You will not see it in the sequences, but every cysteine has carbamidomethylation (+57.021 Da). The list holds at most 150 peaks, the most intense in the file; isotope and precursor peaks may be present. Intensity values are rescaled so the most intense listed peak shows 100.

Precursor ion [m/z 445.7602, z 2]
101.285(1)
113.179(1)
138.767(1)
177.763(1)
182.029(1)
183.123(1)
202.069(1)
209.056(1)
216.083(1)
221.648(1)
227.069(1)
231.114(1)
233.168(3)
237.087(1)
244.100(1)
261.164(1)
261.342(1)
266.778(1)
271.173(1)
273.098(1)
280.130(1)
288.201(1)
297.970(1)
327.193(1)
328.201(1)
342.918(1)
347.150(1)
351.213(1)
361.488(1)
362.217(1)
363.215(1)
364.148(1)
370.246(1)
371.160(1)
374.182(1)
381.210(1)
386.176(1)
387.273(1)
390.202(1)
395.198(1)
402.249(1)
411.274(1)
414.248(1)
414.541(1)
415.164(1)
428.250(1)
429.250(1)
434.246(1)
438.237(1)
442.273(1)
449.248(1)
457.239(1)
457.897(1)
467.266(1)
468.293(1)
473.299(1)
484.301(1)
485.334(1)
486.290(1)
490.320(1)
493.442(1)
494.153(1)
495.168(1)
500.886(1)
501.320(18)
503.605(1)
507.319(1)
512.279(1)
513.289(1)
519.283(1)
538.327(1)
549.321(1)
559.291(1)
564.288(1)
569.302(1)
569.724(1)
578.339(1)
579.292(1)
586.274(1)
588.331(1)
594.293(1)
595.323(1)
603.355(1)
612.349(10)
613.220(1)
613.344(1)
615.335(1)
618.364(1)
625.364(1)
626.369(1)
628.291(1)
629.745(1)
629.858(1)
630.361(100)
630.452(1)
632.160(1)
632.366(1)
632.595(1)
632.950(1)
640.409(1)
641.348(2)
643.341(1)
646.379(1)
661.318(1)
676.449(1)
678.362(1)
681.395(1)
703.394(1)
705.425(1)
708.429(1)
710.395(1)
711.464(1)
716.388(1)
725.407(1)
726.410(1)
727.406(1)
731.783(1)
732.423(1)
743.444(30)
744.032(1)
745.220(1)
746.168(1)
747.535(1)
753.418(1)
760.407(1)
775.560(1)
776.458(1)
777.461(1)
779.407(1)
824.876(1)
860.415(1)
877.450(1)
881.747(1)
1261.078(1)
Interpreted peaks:
a2	233.168
b2	261.164
y2-NH3	271.173
y2	288.201
y6-H2O^2	363.215
y3-NH3	370.246
y3	387.273
b3	390.202
y4	501.320
y5-H2O	612.349
y5	630.361
b6	716.388
y6	743.444
Interpretation: FIENVLR
Est. probability: 0.50
Runners-up: FLENVIR (0.50)
The I/L forms fit the peaks equally well.
Precursor neutral mass: 889.506 Da

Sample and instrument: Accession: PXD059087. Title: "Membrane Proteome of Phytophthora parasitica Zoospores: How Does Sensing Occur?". Sample origin: Phytophthora nicotianae. Sample details: material: zoospore flagella membrane fraction; time: zoospore stage; medium: V8 liquid medium, then 2% water agar for 7 days, zoospores released in water; extract: membrane-enriched (Mem-PER), SDS-PAGE gel band in-gel tryptic digest. The protease used was trypsin. Acquisition instrument: timsTOF Pro.